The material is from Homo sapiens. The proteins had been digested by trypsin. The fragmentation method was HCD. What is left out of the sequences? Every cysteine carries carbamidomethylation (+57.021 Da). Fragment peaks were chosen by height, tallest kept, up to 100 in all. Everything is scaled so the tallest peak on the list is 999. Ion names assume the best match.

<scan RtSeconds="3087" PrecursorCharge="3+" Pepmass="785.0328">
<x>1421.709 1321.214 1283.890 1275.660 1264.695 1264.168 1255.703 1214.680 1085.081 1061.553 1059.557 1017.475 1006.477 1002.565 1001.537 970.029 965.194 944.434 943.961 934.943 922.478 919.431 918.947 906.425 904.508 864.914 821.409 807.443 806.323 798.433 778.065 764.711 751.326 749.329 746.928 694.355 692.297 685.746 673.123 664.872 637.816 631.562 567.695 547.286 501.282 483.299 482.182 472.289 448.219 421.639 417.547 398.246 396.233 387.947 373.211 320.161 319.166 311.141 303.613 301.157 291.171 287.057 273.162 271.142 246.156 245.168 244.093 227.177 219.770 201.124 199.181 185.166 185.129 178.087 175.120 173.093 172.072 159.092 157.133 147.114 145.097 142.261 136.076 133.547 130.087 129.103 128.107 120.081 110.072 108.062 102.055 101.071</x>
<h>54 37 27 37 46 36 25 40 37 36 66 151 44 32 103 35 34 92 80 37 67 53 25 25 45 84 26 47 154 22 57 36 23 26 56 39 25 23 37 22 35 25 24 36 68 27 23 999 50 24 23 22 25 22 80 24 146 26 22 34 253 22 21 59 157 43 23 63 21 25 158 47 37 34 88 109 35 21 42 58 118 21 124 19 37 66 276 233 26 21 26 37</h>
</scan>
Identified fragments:
147.11  y(1)+
373.21  y(3)+
547.29  y(5)+
694.36  y(6)+
807.44  y(7)+
637.82  y(11)++
864.91  y(15)++
1017.48  y(18)++
320.16  b(2)+
130.09  y(1)-NH3+
906.43  y(16)-H2O++
934.94  y(17)-H2O++
129.10  a(1)+
101.07  immonium Q
102.06  immonium E
110.07  immonium H
120.08  immonium F
136.08  immonium Y
Call: (+43.01)-LYFGTSGYFSQHDLFSSPEK (prob. 90%)
PTMs: carbamylation on the N-terminus
Elemental formula: C109H149N25O34
Theoretical neutral mass: 2352.0699 Da
Bonds covered: 8 of 19